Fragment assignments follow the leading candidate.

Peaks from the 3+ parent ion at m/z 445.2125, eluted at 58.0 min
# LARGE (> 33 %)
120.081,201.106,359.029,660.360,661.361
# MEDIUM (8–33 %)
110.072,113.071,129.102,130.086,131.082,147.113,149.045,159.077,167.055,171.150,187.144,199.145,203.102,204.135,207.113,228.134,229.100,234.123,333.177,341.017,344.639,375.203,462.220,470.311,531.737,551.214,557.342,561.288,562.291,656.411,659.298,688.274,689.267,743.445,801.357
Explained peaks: 110.072 [imm H], 120.081 [imm F], 129.102 [y1-H2O], 130.086 [y1-NH3], 131.082 [a2], 147.113 [y1], 159.077 [b2], 344.639 [y6 2+], 375.203 [internal-INF], 531.737 [y9 2+], 551.214 [y5], 688.274 [y6], 801.357 [y7]
Top candidate: GTINFLHADCDK, probability 0.99
Chemical formula: C57H88N16O19S
Monoisotopic mass: 1332.6132 Da
Precursor error: +1.8 ppm
Backbone bonds with an ion: 6 of 11
Protein: Endoplasmic reticulum resident protein 44 (Erp44, Q9D1Q6)
Location: 292-303
Taxon: Mus musculus
Neutral mass: 1332.616 Da

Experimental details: The sample was obtained from Mus musculus. Experimental condition: strain: C57BL/10J; extract: SDS lysate, MED FASP LysC and trypsin digest. The digesting enzyme was trypsin. The spectra come from Q Exactive HF, and fragmentation was by HCD.